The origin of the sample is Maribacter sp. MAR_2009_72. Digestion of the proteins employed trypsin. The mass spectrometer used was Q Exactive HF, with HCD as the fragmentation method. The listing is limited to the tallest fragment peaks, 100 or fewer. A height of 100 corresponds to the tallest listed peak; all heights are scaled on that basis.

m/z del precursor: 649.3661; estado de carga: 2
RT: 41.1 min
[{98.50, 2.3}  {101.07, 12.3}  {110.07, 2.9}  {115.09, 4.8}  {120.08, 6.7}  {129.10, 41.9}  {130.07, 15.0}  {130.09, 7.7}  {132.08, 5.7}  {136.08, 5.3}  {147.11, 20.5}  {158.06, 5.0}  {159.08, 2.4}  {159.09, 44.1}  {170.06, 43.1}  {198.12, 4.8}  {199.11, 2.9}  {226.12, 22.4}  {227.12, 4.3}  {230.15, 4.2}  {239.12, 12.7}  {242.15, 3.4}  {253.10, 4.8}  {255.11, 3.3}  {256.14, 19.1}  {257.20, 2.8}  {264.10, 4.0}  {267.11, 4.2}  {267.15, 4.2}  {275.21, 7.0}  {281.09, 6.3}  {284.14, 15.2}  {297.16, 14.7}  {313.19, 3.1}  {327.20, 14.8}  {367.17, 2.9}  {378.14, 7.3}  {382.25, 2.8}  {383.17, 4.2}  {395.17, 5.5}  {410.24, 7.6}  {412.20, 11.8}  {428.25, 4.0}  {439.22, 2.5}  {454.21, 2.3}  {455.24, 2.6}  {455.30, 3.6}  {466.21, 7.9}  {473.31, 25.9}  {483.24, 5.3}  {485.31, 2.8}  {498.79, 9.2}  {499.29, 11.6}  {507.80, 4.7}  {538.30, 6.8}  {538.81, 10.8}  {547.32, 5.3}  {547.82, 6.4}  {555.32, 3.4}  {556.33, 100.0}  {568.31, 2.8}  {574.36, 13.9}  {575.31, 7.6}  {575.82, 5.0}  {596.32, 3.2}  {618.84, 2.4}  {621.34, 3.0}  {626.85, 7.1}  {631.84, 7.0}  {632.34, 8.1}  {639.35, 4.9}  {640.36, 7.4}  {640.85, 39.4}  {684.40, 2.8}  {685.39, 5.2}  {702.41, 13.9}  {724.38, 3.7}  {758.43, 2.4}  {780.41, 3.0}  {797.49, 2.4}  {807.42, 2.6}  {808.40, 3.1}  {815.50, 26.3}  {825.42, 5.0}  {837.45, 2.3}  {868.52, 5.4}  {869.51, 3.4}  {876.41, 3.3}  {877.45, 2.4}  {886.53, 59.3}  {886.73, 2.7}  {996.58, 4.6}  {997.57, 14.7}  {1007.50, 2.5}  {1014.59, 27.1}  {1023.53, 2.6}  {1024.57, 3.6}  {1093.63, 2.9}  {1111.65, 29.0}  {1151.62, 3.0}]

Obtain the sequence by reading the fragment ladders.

With a charge of 2+, the precursor at m/z 649.3661 amounts to 1296.718 Da as a neutral molecule.

y series from the C-terminal end, starting value H2O + H+ (19.018):
y1 147.11: +128.09 = K
y2 275.21: +128.10 = K
y4 473.31: +198.10 = perhaps P + T (order unknown)
y5 574.36: +101.05 = T
y6 702.41: +128.05 = Q
y7 815.50: +113.09 = L/I
y8 886.53: +71.03 = A
y9 1014.59: +128.06 = Q
y10 1111.65: +97.06 = P
Final y -> MH+: 186.07 = W

b series, N-terminal residue first, counted from a proton (1.007):
b2 284.14: +283.13 = perhaps P + W (order unknown)
b3 412.20: +128.06 = Q
b4 483.24: +71.04 = A
b5 596.32: +113.08 = L/I
b6 724.38: +128.06 = Q
b7 825.42: +101.04 = T
b9 1023.53: +198.11 = perhaps P + T (order unknown)
b10 1151.62: +128.09 = K
Subtract the last b ion from the whole peptide (MH+, less water): 128.09 = K

What the steps support is WPQALQT<gap 198.11>KK; they leave the rest open. Leu and Ile weigh the same, so both are written L.

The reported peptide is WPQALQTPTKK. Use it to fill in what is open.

PT weighs 198.100, for the gap of 198.11.
Whole peptide: calculated 1296.719 Da, measured 1296.718.

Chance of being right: 0.99
Interpreted peaks:
| m/z | ion |
|---|---|
| 147.11 | y1 |
| 275.21 | y2 |
| 473.31 | y4 |
| 574.36 | y5 |
| 702.41 | y6 |
| 815.50 | y7 |
| 886.53 | y8 |
| 1014.59 | y9 |
| 507.80 | y9^2 |
| 1111.65 | y10 |
| 556.33 | y10^2 |
| 284.14 | b2 |
| 412.20 | b3 |
| 483.24 | b4 |
| 596.32 | b5 |
| 724.38 | b6 |
| 825.42 | b7 |
| 1023.53 | b9 |
| 1151.62 | b10 |
| 129.10 | y1-H2O |
| 130.09 | y1-NH3 |
| 257.20 | y2-H2O |
| 455.30 | y4-H2O |
| 684.40 | y6-H2O |
| 685.39 | y6-NH3 |
| 797.49 | y7-H2O |
| 868.52 | y8-H2O |
| 869.51 | y8-NH3 |
| 996.58 | y9-H2O |
| 997.57 | y9-NH3 |
| 498.79 | y9-H2O^2 |
| 499.29 | y9-NH3^2 |
| 1093.63 | y10-H2O |
| 547.32 | y10-H2O^2 |
| 547.82 | y10-NH3^2 |
| 395.17 | b3-NH3 |
| 466.21 | b4-NH3 |
| 807.42 | b7-H2O |
| 808.40 | b7-NH3 |
| 256.14 | a2 |
| 455.24 | a4 |
| 640.36 | p-H2O^2 |
| 640.85 | p-NH3^2 |
| 198.12 | internal PQ-CO |
| 199.11 | internal TP |
| 226.12 | internal PQ |
| 230.15 | internal TK |
| 242.15 | internal LQ |
| 297.16 | internal PQA |
| 313.19 | internal QAL |
| 327.20 | internal PTK |
| 410.24 | internal PQAL |
| 428.25 | internal TPTK |
| 639.35 | internal PQALQT |
| 101.07 | immonium Q |
| 159.09 | immonium W |